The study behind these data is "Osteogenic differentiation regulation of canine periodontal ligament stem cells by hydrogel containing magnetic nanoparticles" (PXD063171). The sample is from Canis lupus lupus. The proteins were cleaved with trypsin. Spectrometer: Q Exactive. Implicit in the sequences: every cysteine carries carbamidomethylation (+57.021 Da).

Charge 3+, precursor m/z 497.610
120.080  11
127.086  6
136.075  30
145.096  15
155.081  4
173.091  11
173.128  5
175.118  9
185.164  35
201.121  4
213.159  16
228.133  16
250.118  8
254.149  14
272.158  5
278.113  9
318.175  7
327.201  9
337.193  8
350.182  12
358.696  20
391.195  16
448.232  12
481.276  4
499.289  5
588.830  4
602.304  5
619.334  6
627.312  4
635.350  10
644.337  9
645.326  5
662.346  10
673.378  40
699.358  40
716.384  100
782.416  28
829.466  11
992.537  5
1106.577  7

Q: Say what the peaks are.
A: Imm-Y (136.075), a2 (145.096), b2-H2O (155.081), b2 (173.091), int(TV-CO) (173.128), y1 (175.118), int(VL-CO) (185.164), int(TV) (201.121), int(VL) (213.159), int(LN) (228.133), int(NY-CO) (250.118), b3-H2O (254.149), b3 (272.158), int(NY) (278.113), int(VLN) (327.201), y5-NH3++ (350.182), y5++ (358.696), int(LNY) (391.195), y3 (448.232), b5-H2O (481.276), b5 (499.289), b10++ (602.304), y4 (619.334), b6-H2O (644.337), b6-NH3 (645.326), b6 (662.346), y5-NH3 (699.358), y5 (716.384), y6 (829.466), y7 (992.537), y8 (1106.577)

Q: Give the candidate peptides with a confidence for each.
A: ATVLNYLPK(carb)CIR
Posterior probability: 0.90

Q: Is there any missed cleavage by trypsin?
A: No missed cleavages.

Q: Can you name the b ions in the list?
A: b2, b3, b5, b6 and b10.

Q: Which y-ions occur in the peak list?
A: y1, y3, y4, y5, y6, y7 and y8.

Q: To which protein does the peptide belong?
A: Alpha-2-macroglobulin (A2M, Q7SIH1, Bos taurus), residues 814 to 825.